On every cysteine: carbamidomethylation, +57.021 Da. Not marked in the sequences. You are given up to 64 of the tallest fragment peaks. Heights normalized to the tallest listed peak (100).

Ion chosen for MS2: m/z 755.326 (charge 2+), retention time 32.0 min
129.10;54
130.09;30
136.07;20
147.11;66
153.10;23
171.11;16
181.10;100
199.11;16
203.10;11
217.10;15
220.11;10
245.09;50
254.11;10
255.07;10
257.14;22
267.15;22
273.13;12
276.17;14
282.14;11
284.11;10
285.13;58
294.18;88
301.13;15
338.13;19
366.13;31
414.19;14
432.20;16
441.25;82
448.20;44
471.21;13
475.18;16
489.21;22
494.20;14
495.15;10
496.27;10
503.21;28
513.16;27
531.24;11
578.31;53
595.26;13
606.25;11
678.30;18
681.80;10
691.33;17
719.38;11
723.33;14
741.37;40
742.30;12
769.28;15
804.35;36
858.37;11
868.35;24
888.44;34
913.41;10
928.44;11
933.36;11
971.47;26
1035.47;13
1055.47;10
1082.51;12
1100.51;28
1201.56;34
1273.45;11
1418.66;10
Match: M[Oxidation]PTEM[Oxidation]FYHFFK
Confidence: confident, 99%
Alternatives: none in contention
Explained intensity: 58% | Bonds covered: 8 of 10 | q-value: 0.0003 | Organism: Flavobacterium johnsoniae | Order not shown by the fragments: M1-P2, T3-E4
Fragment assignments:
129.10;54 (y(1)-H2O)
130.09;30 (y(1)-NH3)
136.07;20 (imm. Y)
147.11;66 (y(1))
153.10;23 (unknown)
171.11;16 (unknown)
181.10;100 (b(2)-CH4SO)
199.11;16 (unknown)
203.10;11 (unknown)
217.10;15 (a(2))
220.11;10 (unknown)
245.09;50 (b(2))
254.11;10 (unknown)
255.07;10 (unknown)
257.14;22 (unknown)
267.15;22 (unknown)
273.13;12 (unknown)
276.17;14 (y(2)-H2O)
282.14;11 (b(3)-CH4SO)
284.11;10 (unknown)
285.13;58 (unknown)
294.18;88 (y(2))
301.13;15 (unknown)
338.13;19 (unknown)
366.13;31 (unknown)
414.19;14 (unknown)
432.20;16 (int HFF)
441.25;82 (y(3))
448.20;44 (int FYH)
471.21;13 (unknown)
475.18;16 (b(4))
489.21;22 (unknown)
494.20;14 (unknown)
495.15;10 (unknown)
496.27;10 (unknown)
503.21;28 (unknown)
513.16;27 (unknown)
531.24;11 (unknown)
578.31;53 (y(4))
595.26;13 (int FYHF)
606.25;11 (unknown)
678.30;18 (unknown)
681.80;10 (unknown)
691.33;17 (unknown)
719.38;11 (unknown)
723.33;14 (unknown)
741.37;40 (y(5))
742.30;12 (unknown)
769.28;15 (b(6))
804.35;36 (unknown)
858.37;11 (unknown)
868.35;24 (b(7)-CH4SO)
888.44;34 (y(6))
913.41;10 (unknown)
928.44;11 (unknown)
933.36;11 (unknown)
971.47;26 (y(7)-CH4SO)
1035.47;13 (y(7))
1055.47;10 (unknown)
1082.51;12 (unknown)
1100.51;28 (y(8)-CH4SO)
1201.56;34 (y(9)-CH4SO)
1273.45;11 (unknown)
1418.66;10 (unknown)

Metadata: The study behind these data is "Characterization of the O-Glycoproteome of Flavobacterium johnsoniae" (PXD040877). The biological material was derived from Flavobacterium johnsoniae UW101. Proteolysis was carried out with trypsin. The experiment used Orbitrap Fusion Lumos as its mass spectrometer.